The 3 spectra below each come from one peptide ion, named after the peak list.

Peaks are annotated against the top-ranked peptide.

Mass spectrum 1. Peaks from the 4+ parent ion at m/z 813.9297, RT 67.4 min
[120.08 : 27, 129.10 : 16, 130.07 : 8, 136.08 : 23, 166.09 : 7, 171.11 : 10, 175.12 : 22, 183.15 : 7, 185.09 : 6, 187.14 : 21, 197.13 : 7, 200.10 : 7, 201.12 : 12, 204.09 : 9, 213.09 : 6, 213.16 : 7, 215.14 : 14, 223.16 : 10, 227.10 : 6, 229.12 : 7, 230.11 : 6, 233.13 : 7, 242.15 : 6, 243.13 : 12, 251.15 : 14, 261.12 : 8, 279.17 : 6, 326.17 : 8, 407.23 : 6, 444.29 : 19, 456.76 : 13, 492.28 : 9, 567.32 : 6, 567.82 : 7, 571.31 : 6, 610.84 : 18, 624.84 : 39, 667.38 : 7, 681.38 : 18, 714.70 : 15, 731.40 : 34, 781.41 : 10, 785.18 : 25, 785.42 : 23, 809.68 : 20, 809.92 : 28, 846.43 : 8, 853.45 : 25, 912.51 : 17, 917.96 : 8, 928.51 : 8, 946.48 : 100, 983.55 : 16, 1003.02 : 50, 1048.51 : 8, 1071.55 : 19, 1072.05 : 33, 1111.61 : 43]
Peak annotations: 175.12: y1 +R | 444.29: y4 +GLV | 731.40: y7 +GTE | 846.43: y8 +D | 1048.51: y10 +AM | 809.92: y15²⁺ | 853.45: y16²⁺ +S | 917.96: y17²⁺ +E | 946.48: y18²⁺ +G | 1003.02: y19²⁺ +L | 1071.55: y20²⁺ +H | 714.70: y20³⁺ | 785.18: y29⁴⁺ | 571.31: b5 | 407.23: b7²⁺ +LE | 912.51: b8 +V | 456.76: b8²⁺ | 983.55: b9 +A | 492.28: b9²⁺ | 1111.61: b10 +Q | 624.84: b11²⁺ +H | 681.38: b12²⁺ +L | 667.38: b6-NH3 | 809.68: p-NH3⁴⁺ | 171.11: VA internal | 187.14: TI-CO internal | 197.13: TI-H2O internal | 200.10: AQ internal | 201.12: TV internal | 213.16: LV internal | 215.14: TI internal | 223.16: HL-CO internal | 229.12: EV internal | 243.13: LE internal | 251.15: HL internal | 785.42: y29⁴⁺ M+1 | 1072.05: y20²⁺ M+1
Putative peptide: DSRLVLEVAQHLGESTVRTIAMDGTEGLVR
Match probability: 0.99
PTMs: none
Precursor error: -1.1 ppm
Bonds covered: 16 of 29

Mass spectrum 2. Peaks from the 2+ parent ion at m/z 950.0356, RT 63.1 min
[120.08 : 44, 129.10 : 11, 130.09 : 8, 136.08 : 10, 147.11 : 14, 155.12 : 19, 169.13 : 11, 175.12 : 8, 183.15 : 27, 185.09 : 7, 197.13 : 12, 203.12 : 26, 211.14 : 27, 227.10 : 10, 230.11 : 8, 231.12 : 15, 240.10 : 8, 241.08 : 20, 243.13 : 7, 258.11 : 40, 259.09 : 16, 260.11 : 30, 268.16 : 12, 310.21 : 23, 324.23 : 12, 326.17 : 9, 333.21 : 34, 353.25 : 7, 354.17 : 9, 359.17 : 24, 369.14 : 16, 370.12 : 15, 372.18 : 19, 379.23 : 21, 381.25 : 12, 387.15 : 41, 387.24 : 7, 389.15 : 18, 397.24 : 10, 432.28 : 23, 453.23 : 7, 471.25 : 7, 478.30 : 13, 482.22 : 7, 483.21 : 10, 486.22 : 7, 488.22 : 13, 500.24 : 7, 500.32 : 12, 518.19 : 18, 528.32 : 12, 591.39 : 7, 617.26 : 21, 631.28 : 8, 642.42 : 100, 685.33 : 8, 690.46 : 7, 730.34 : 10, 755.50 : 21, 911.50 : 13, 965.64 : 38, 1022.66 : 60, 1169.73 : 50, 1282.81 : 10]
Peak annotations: 147.11: y1 +K | 333.21: y3 +SV | 432.28: y4 +V | 642.42: y6 +PI | 755.50: y7 +L | 965.64: y9 +PI | 1022.66: y10 +G | 1169.73: y11 +F | 1282.81: y12 +I | 231.12: b2 +VM | 359.17: b3 +Q | 488.22: b4 +E | 617.26: b5 +E | 730.34: b6 +I | 129.10: y1-H2O | 130.09: y1-NH3 | 203.12: a2 | 183.15: PI-CO internal | 211.14: PI internal | 230.11: QE-CO internal | 240.10: QE-H2O internal | 241.08: EE-H2O internal | 243.13: EI internal | 258.11: QE internal | 259.09: EE internal | 260.11: MQ internal | 268.16: GPI internal | 310.21: PIV internal | 324.23: PIL internal | 354.17: EEI-H2O internal | 369.14: QEE-H2O internal | 372.18: EEI internal | 381.25: GPIL internal | 387.15: QEE internal | 389.15: MQE internal | 397.24: PIVS internal | 500.24: QEEI internal | 518.19: MQEE internal | 120.08: Imm-F
Putative peptide: VMQEEIFGPILPIVSVK
Match probability: 0.99
PTMs: none
Precursor error: -1.1 ppm
Bonds covered: 12 of 16

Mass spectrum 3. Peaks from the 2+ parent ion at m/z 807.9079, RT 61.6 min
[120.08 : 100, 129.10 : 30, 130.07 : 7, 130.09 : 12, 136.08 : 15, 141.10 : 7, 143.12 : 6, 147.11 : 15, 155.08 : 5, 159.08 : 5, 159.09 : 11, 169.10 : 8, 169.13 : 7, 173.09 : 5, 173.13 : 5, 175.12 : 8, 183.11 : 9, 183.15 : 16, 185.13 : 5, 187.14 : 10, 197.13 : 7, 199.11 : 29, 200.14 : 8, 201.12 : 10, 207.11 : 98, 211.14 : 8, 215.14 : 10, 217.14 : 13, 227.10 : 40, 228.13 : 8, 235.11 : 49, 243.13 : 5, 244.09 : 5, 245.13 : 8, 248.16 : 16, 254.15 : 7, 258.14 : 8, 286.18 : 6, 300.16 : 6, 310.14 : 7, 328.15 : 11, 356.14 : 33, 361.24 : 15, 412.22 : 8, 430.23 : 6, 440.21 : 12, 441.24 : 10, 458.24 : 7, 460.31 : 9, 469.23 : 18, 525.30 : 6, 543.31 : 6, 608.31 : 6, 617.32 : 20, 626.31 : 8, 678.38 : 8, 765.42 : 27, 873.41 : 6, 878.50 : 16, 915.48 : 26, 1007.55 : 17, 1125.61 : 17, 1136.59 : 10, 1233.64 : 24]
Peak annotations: 147.11: y1 +K | 248.16: y2 +T | 361.24: y3 +L | 460.31: y4 +V | 678.38: y6 +SM | 765.42: y7 +S | 878.50: y8 +I | 1007.55: y9 +E | 1136.59: y10 +E | 1233.64: y11 +P | 617.32: y11²⁺ | 235.11: b2 +SF | 129.10: y1-H2O | 130.09: y1-NH3 | 608.31: y11-H2O²⁺ | 207.11: a2 | 173.13: IS-CO internal | 183.11: IS-H2O internal | 187.14: LT-CO internal | 197.13: LT-H2O internal | 199.11: PE-CO internal | 201.12: IS internal | 215.14: LT internal | 217.14: FP-CO internal | 227.10: PE internal | 243.13: EI internal | 245.13: FP internal | 356.14: PEE internal | 469.23: PEEI internal | 120.08: Imm-F
Putative peptide: SFFPEEISSMVLTK
Match probability: 0.98
PTMs: none
Precursor error: +0.1 ppm
Bonds covered: 11 of 13

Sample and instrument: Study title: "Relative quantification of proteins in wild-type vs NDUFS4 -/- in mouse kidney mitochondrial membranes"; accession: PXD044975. Material from Mus musculus was analysed. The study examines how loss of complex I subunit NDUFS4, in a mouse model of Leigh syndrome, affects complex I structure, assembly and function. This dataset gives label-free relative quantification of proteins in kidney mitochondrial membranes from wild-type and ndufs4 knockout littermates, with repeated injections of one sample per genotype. Enzyme used for proteolysis: trypsin. The spectra come from Q Exactive HF, and fragmentation was by HCD.